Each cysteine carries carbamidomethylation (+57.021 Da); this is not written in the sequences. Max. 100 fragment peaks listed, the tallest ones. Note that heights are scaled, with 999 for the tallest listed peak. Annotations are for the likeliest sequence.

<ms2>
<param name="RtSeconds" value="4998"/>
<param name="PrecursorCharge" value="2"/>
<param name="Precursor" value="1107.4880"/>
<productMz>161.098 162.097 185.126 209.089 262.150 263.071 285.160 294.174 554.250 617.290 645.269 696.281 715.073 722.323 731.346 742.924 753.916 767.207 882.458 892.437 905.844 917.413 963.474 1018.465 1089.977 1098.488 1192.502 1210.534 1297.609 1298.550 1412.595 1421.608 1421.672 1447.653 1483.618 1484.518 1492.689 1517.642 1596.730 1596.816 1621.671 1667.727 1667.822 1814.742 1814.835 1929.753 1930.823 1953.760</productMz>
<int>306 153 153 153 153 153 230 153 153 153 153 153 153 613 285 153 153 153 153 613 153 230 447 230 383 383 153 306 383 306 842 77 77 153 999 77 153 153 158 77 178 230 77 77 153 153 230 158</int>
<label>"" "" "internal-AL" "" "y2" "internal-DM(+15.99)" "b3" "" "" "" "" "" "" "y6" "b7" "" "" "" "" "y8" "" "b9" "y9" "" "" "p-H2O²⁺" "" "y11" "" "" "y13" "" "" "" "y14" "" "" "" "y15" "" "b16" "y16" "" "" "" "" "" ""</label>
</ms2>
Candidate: NAVDM(+15.99)ALADSSCAGLETTESR (confident)
Modified residues: oxidation on M5
Formula: C86H144N26O38S2
Precursor error: +1.7 ppm
Cleavages seen: 12 of 20
Order taken from the database: N1-V3, D4-M5, S11-C12, G14-L15, T17-E19, S20-R21

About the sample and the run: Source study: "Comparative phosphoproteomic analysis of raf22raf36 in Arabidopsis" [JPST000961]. The sample was obtained from Arabidopsis thaliana. Peptides were generated by digestion with trypsin. For these measurements the instrument was TripleTOF 5600.